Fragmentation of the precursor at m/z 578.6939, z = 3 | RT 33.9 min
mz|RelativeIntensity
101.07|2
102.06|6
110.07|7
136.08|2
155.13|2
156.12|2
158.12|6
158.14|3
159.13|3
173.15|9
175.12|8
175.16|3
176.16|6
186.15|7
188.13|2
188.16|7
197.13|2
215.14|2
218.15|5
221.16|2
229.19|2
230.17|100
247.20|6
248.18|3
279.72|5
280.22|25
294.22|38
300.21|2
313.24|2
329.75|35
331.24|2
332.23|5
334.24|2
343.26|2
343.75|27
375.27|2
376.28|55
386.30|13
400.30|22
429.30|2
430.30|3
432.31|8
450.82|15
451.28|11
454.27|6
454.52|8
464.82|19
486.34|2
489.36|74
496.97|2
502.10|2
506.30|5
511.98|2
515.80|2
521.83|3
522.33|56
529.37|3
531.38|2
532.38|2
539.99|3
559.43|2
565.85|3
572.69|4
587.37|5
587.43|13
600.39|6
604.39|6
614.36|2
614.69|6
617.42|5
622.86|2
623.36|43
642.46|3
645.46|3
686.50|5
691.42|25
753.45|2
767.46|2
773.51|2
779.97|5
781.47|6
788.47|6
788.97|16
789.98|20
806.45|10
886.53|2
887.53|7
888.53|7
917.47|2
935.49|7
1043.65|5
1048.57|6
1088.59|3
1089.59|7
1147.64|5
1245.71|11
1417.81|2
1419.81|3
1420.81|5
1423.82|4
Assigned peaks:
376.28 → y1 +K[TMT6plex]
489.36 → y2 +L
604.39 → y3 +D
691.42 → y4 +S
806.45 → y5 +D
935.49 → y6 +E
1048.57 → y7 +L
1147.64 → y8 +V
587.43 → b1 +[TMT6plex]-K[TMT6plex]
294.22 → b1++
686.50 → b2 +V
343.75 → b2++
400.30 → b3++ +L
464.82 → b4++ +E
1043.65 → b5 +D
522.33 → b5++
565.85 → b6++ +S
1245.71 → b7 +D
623.36 → b7++
587.37 → y3-NH3
917.47 → y6-H2O
614.36 → b7-H2O++
559.43 → a1
572.69 → precursor-H2O+++
102.06 → Imm-E
230.17 → cleaved tag
Peptide matches:
1. [TMT6plex]-K[TMT6plex]VLEDSDLK[TMT6plex], probability 99%
Precursor error: +3.2 ppm
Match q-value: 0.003
Neutral mass: 1733.060 Da

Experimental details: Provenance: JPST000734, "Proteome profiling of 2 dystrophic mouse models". The sample was obtained from Mus musculus. The sample: strain: C57BL/6 background; material: tibialis anterior muscle; health: mixed: healthy and Duchenne muscular dystrophy models; time: 80 weeks of age; multiplexed genotypes: wild type, mdx, mdx52 (3 mice each); fraction: IEF fraction 60. Digestion protease: trypsin. How were the spectra acquired? On Q Exactive, using HCD.